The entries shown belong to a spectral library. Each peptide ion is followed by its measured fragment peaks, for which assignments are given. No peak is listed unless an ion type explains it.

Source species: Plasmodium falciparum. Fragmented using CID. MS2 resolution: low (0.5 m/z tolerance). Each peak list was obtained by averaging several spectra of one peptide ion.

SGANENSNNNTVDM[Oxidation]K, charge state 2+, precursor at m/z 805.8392
294.2 776 y2
409.2 794 y3
459.2 147 b5
556.3 269 b6-NH3
573.2 178 b6
609.3 511 y5
723.3 189 y6
796.9 999 precursor-H2O^2
837.4 381 y7
838.5 154 y7 13C
951.4 213 y8
1038.4 320 y9
1103.6 239 b11
1152.5 407 y10
1153.7 207 y10 13C
1185.5 612 b12-NH3
1186.6 154 b12-NH3 13C
1317.4 469 b13
1318.5 441 b13 13C
Reliability: near certain, 99%